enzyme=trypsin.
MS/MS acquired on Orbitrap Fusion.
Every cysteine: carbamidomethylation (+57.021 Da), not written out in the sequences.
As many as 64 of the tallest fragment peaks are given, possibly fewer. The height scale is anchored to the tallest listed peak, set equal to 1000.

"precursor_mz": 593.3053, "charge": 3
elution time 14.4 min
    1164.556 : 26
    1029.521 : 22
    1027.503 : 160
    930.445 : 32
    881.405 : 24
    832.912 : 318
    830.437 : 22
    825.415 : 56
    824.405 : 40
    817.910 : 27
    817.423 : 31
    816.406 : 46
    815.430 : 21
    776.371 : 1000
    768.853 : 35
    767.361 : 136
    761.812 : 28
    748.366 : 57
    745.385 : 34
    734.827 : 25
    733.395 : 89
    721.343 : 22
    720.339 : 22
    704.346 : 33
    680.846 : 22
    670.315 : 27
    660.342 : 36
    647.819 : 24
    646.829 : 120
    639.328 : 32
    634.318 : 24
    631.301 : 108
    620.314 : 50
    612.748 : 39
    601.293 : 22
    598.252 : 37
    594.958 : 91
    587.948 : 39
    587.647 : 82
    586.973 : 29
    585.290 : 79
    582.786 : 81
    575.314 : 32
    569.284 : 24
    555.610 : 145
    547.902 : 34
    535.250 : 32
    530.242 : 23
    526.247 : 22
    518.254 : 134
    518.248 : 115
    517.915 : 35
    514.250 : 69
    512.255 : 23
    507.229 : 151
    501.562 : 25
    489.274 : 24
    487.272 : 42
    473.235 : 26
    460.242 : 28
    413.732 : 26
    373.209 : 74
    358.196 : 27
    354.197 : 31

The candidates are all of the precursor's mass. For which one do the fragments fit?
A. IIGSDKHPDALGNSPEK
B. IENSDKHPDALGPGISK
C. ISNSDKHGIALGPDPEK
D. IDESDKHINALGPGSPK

Selected: A, IIGSDKHPDALGNSPEK.

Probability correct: 99%
Fragment assignments:
  373.21 y3
  460.24 y4
  631.30 y6
  815.43 y8
  930.45 y9
  1027.50 y10
  514.25 y10²⁺
  1164.56 y11
  582.79 y11²⁺
  646.83 y12²⁺
  704.35 y13²⁺
  776.37 y15²⁺
  517.92 y15³⁺
  832.91 y16²⁺
  555.61 y16³⁺
  816.41 b16²⁺
  767.36 y15-H2O²⁺
  824.41 y16-NH3²⁺
  733.40 b7-H2O
  830.44 b8-H2O
  473.24 b9-H2O²⁺